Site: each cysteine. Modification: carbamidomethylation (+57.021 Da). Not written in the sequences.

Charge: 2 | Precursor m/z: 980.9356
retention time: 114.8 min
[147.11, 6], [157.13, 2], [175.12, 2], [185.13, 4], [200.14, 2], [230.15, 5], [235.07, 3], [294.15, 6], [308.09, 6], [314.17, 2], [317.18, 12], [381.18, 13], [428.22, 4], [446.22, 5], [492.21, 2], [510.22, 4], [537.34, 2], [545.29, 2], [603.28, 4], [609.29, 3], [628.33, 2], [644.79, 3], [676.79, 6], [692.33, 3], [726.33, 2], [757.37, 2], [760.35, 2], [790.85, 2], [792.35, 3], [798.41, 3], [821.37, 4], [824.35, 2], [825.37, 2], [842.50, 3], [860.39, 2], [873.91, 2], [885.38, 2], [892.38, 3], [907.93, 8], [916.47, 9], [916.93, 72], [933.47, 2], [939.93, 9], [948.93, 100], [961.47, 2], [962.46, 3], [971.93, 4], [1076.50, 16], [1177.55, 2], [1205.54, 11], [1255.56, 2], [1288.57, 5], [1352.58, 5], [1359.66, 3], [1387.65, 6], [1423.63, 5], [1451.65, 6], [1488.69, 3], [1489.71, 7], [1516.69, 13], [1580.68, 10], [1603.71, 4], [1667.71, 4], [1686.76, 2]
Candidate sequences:
- LAEQAERYDEM(+15.99)VESM(+15.99)K (prob. 99%)
Mods: oxidation on M11 and oxidation on M15; Calculated monoisotopic mass: 1959.8554 Da; Mass error: +0.6 ppm; Share of listed intensity explained: 63%; Backbone bonds with an ion: 11 of 15; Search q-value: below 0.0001; Protein: 14-3-3 protein epsilon (ywhae2, Q5CZQ1); Residues: 13-28; Measured neutral mass: 1959.857 Da
Ion assignments: 147.11 y1; 157.13 a2; 185.13 b2; 230.15 y2-CH4SO; 294.15 y2; 314.17 b3; 317.18 y3-CH4SO; 381.18 y3; 446.22 y4-CH4SO; 492.21 y4-H2O; 510.22 y4; 545.29 y5-CH4SO; 603.28 b10++; 609.29 y5; 676.79 b11++; 692.33 y6-CH4SO; 726.33 b12++; 790.85 b13++; 792.35 y13-CH4SO++; 798.41 b7; 821.37 y7-CH4SO; 824.35 y13++; 933.47 a8; 948.93 parent-CH4SO++; 961.47 b8; 971.93 parent-H2O++; 1076.50 b9; 1205.54 b10; 1255.56 y10-CH4SO; 1288.57 b11-CH4SO; 1352.58 b11; 1387.65 b12-CH4SO; 1451.65 b12; 1516.69 b13-CH4SO; 1580.68 b13; 1667.71 b14

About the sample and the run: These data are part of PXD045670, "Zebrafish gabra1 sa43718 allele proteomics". In terms of species, the sample is from Danio rerio. Sample details: material: whole brain homogenate. Proteins were proteolysed with trypsin. The data come from Q Exactive.